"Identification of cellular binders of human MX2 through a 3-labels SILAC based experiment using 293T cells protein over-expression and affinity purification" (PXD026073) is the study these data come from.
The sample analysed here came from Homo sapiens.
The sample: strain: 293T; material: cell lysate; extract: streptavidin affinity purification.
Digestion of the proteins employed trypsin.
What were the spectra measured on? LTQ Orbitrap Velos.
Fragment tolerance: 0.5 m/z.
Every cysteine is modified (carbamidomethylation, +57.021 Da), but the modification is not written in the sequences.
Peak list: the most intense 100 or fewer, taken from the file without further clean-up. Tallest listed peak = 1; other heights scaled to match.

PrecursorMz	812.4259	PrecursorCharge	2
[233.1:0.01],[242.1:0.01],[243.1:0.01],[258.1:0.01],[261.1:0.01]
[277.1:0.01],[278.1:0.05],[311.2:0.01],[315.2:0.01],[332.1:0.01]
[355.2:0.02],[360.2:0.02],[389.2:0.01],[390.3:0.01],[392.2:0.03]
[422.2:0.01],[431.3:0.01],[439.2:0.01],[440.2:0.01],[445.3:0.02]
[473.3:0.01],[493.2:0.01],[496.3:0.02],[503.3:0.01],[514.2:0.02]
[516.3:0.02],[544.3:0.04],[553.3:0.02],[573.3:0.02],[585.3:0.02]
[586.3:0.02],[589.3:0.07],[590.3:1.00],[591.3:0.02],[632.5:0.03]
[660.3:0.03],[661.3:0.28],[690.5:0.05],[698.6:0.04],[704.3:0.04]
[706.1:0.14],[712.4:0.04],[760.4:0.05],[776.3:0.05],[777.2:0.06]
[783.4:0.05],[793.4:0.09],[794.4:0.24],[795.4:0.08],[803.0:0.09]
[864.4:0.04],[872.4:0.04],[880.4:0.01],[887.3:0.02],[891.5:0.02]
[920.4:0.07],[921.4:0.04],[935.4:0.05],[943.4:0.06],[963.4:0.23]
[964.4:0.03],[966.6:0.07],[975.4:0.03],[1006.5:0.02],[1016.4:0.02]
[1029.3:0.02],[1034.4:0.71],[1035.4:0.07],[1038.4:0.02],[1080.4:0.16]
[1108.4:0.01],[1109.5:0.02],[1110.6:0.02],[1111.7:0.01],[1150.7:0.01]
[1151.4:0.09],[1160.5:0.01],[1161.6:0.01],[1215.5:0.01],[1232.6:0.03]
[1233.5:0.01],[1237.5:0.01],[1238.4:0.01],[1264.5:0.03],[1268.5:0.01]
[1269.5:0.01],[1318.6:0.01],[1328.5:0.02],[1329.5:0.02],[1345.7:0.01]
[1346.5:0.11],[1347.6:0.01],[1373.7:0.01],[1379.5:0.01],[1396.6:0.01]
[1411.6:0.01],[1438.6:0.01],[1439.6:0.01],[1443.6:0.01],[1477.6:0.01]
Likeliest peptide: LVFLACCVAPTNPR[Label:13C(6)] - very high, 99%
Chemical formula: C65[13C]6H116N20O19S2 | Theoretical neutral mass: 1622.8368 Da | Precursor mass error: +0.3 ppm | Taxon: Homo sapiens | Measured neutral mass: 1622.837 Da | Stretches of unproven order: L1-V2, P10-T11, P13-R14
Fragment matches:
278.1  y2
392.2  y3
590.3  y5
661.3  y6
760.4  y7
920.4  y8
1080.4  y9
1151.4  y10
1264.5  y11
706.1  y12 2+
360.2  b3
544.3  b5
704.3  b6
864.4  b7
963.4  b8
1034.4  b9
1232.6  b11
1346.5  b12
1016.4  b9-H2O
516.3  a5
935.4  a8
803.0  prec-H2O 2+
591.3  y5 isotope
921.4  y8 isotope
964.4  b8 isotope
1035.4  b9 isotope
1233.5  b11 isotope
1347.6  b12 isotope